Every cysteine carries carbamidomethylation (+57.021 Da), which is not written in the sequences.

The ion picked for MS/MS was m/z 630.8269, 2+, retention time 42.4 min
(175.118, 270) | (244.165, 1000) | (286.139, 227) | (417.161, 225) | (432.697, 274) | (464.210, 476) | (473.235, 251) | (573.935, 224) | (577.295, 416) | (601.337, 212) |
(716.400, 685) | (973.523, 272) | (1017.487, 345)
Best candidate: TGEEKPVEFPK [0.90]
PTMs: none; Calculated monoisotopic mass: 1259.6398 Da; Error: -0.4 ppm; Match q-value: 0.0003; Organism: Aquifex aeolicus; Precursor neutral mass: 1259.639 Da; Residues the ladder does not order: T1-E3, P6-F9, P10-K11
What each peak is: y2 +PK 244.17 | y6 716.40 | y8 +EK 973.52 | b4 417.16 | b9 1017.49 | y5-H2O 601.34 | internal-PVEF 473.24

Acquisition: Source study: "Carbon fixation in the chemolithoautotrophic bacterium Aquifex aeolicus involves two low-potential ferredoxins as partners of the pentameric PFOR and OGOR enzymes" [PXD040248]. Sample: Aquifex aeolicus. The sample: strain: VF5; material: cells; medium: SME mineral medium with thiosulfate under H2/CO2; time: late exponential phase; extract: total protein extract (5% SDS), S-Trap digestion. Proteins were cut into peptides with trypsin. MS2 spectra: HCD, acquired on Q Exactive.